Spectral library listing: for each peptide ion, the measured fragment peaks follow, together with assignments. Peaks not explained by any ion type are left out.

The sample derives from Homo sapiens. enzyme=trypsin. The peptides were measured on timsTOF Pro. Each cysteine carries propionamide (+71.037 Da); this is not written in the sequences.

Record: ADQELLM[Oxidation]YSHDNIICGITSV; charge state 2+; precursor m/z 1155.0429
306.167 | 140 <y3>
419.247 | 72 <y4>
444.181 | 194 <b4>
446.208 | 143 <internal-CGIT>
458.245 | 49 <internal-IICG>
458.263 | 80 <y5-H2O>
476.272 | 168 <y5>
557.258 | 82 <b5>
632.305 | 92 <y6-H2O>
650.320 | 999 <y6>
670.341 | 97 <b6>
763.400 | 256 <y7>
773.845 | 119 <b13^2+>
817.377 | 95 <b7>
945.920 | 54 <b16^2+>
988.966 | 59 <y17-H2O^2+>
993.963 | 55 <b17-NH3^2+>
1002.466 | 271 <b17^2+>
1044.473 | 62 <b18-NH3^2+>
1052.981 | 287 <b18^2+>
1146.033 | 52 <precursor-H2O^2+>
1546.674 | 159 <b13>
1659.790 | 60 <b14>
1660.793 | 113 <b14 iso1>
How sure: high, 99%

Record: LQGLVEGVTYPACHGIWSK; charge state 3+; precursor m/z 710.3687
242.151 | 297 <b2>
299.171 | 160 <b3>
384.259 | 103 <a4>
385.211 | 96 <internal-VEGV>
398.239 | 142 <internal-QGLV>
412.258 | 166 <b4>
420.223 | 235 <y3>
483.332 | 169 <a5>
511.322 | 208 <b5>
535.266 | 408 <y9^2+>
590.329 | 268 <y5>
616.800 | 212 <y10^2+>
640.370 | 138 <b6>
650.312 | 209 <internal-PACHGI>
704.692 | 206 <precursor-NH3^3+>
716.852 | 106 <y12^2+>
727.389 | 195 <y6>
745.379 | 455 <y13^2+>
801.386 | 229 <y14-NH3^2+>
809.888 | 468 <y14^2+>
859.430 | 344 <y15^2+>
897.493 | 74 <b9>
901.433 | 102 <y7>
915.962 | 139 <y16^2+>
944.468 | 616 <y17^2+>
972.473 | 88 <y8>
1069.525 | 999 <y9>
1232.584 | 155 <y10>
1233.594 | 186 <y10 iso1>
1333.644 | 175 <y11>
1334.641 | 231 <y11 iso1>
How sure: high, 99%

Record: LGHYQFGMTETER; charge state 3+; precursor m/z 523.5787
308.173 | 99 <b3>
405.212 | 399 <y3>
517.578 | 44 <precursor-H2O^3+>
534.253 | 376 <y4>
599.287 | 74 <b5>
635.303 | 999 <y5>
766.342 | 178 <y6>
785.373 | 61 <b7-H2O>
803.383 | 237 <b7>
823.360 | 331 <y7>
934.426 | 55 <b8>
952.420 | 73 <y8-H2O>
970.429 | 60 <y8>
How sure: high, 99%